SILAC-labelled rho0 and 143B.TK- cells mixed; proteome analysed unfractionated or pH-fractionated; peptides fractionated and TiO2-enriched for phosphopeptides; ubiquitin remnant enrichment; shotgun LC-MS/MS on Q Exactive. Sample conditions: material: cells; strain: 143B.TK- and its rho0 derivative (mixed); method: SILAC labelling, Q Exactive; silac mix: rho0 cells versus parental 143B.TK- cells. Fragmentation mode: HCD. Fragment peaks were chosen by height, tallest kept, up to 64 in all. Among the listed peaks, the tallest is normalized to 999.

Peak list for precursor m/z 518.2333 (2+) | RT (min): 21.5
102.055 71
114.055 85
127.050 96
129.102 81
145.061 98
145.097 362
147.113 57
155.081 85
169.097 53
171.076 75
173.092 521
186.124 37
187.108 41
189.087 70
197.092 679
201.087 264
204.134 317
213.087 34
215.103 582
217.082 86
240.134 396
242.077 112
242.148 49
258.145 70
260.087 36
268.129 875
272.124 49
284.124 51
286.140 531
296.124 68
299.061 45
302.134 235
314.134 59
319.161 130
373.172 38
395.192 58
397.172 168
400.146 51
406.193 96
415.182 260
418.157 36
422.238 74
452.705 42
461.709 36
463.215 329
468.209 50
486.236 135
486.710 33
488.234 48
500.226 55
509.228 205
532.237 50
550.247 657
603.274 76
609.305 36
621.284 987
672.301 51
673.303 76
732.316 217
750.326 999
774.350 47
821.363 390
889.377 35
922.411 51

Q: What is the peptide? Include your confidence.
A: [+42.0106]-ATAEASGSDGK
Estimated confidence: 0.99

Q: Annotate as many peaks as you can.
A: 102.055 imm E; 114.055 b1; 127.050 int SG-H2O; 129.102 y1-H2O; 145.061 int SG; 145.097 int TA-CO; 147.113 y1; 155.081 int TA-H2O; 173.092 int TA; 186.124 y2-H2O; 187.108 a2; 197.092 b2-H2O; 201.087 int AE; 204.134 y2; 215.103 b2; 242.077 int GSD-H2O; 258.145 a3; 260.087 int GSD; 268.129 b3-H2O; 272.124 int AEA; 286.140 b3; 302.134 y3-NH3; 319.161 y3; 373.172 int TAEA; 397.172 b4-H2O; 406.193 y4; 415.182 b4; 452.705 y10-H2O++; 461.709 y10++; 463.215 y5; 468.209 b5-H2O; 509.228 p-H2O++; 532.237 y6-H2O; 550.247 y6; 603.274 y7-H2O; 621.284 y7; 732.316 y8-H2O; 750.326 y8; 821.363 y9; 922.411 y10

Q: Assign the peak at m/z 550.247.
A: The ion y6 accounts for m/z 550.247: the last 6 residues (SGSDGK), charge 1+.

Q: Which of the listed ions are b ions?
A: b1, b2, b3 and b4.

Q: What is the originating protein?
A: Cytochrome b5 type B (CYB5B, O43169), residues 6 to 16.

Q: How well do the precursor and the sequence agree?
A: The calculated m/z is 518.2331, so the error is +0.4 ppm.